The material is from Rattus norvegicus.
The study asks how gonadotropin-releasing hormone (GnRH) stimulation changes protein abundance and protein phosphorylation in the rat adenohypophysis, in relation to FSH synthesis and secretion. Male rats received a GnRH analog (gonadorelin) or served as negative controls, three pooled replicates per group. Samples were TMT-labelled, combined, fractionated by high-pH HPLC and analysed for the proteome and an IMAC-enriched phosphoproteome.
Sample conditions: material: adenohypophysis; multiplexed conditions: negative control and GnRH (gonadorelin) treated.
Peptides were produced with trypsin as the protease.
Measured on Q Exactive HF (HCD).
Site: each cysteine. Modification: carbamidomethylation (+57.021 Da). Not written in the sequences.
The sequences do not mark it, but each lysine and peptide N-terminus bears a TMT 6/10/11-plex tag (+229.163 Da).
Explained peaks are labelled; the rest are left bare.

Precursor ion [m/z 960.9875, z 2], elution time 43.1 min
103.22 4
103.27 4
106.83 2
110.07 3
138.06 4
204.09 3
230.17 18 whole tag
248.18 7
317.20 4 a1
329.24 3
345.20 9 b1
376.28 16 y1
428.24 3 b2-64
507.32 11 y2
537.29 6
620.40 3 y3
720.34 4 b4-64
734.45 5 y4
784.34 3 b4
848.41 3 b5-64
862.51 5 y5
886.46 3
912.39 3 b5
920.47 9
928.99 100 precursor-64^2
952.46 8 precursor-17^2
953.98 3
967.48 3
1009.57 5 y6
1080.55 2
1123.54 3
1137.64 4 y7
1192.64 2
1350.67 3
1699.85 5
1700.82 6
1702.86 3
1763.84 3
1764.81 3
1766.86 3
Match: DM[Oxidation]YEQFQNIMK (confidence 99%)
Elemental formula: C79[13C]8H135N17[15N]2O25S2
Theoretical neutral mass: 1919.9527 Da
Backbone bonds with an ion: 8 of 10
Residues the ladder does not order: M2-E4